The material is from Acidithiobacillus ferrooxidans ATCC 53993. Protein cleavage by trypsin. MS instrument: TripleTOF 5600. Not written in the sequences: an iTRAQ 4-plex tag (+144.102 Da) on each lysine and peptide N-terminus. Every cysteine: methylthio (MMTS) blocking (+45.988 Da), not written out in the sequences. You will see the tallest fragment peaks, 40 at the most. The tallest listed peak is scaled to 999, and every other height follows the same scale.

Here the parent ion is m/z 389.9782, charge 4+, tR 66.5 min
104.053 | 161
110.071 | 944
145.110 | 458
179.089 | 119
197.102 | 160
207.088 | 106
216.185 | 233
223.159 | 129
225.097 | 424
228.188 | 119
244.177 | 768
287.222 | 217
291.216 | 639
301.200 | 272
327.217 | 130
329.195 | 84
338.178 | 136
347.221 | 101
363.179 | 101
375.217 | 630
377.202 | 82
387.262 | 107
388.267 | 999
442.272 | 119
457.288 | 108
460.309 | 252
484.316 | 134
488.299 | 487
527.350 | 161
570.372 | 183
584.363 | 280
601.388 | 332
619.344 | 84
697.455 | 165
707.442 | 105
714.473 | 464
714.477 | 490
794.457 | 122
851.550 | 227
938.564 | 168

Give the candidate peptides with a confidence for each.
VMLMSHLGRPK
Posterior probability: 99%

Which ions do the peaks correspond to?
291.216 = y(1) +K | 388.267 = y(2) +P | 601.388 = y(4) +GR | 301.200 = y(4)^2+ | 714.473 = y(5) +L | 938.564 = y(7) +SH | 244.177 = b(1) +V | 375.217 = b(2) +M | 488.299 = b(3) +L | 619.344 = b(4) +M | 527.350 = y(3)-NH3 | 584.363 = y(4)-NH3 | 697.455 = y(5)-NH3 | 216.185 = a(1) | 347.221 = a(2) | 460.309 = a(3) | 197.102 = internal SH-CO | 207.088 = internal SH-H2O | 225.097 = internal SH | 104.053 = imm M | 110.071 = imm H | 145.110 = cleaved tag